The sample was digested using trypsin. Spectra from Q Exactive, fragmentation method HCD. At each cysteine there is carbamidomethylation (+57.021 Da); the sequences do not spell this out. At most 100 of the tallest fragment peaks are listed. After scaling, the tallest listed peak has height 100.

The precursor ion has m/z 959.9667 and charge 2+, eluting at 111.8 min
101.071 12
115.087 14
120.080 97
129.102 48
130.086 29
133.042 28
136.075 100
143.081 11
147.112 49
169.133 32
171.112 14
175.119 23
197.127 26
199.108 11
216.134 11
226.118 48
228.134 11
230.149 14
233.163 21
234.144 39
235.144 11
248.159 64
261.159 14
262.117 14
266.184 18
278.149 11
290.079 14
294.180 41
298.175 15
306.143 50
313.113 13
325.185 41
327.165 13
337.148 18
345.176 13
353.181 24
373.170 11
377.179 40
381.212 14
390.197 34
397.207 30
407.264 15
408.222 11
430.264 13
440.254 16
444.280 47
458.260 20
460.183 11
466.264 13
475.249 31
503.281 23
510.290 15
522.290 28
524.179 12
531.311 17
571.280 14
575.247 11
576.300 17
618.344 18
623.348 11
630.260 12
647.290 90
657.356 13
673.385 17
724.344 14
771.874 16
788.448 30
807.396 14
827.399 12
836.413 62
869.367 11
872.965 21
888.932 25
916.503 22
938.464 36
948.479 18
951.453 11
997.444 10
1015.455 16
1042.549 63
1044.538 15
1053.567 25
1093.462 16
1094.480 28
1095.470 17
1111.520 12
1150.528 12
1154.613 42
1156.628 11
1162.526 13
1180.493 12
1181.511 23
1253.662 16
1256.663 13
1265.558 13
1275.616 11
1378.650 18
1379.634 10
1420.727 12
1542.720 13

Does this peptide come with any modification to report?
Yes, as follows: carbamylation on the N-terminus.

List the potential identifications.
{"[Carbamyl]-VYACEVTHQGLSSPVTK": 0.90}

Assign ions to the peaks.
101.071 (imm Q), 115.087 (a(1)), 129.102 (y(1)-H2O), 130.086 (y(1)-NH3), 133.042 (imm C(cam)), 136.075 (imm Y), 143.081 (b(1)), 147.112 (y(1)), 230.149 (y(2)-H2O), 248.159 (y(2)), 278.149 (a(2)), 298.175 (internal PVT), 306.143 (b(2)), 345.176 (internal GLSS), 377.179 (b(3)), 444.280 (y(4)), 460.183 (internal ACEV), 524.179 (internal YACE), 531.311 (y(5)), 618.344 (y(6)), 771.874 (y(14) 2+), 788.448 (y(8)), 807.396 (y(15) 2+), 888.932 (y(16) 2+), 916.503 (y(9)), 951.453 (parent-NH3 2+), 1053.567 (y(10)), 1154.613 (y(11))

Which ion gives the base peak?
The ion imm Y gives the peak at m/z 136.075; it corresponds to the immonium ion of tyrosine.

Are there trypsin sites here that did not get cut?
Zero missed sites.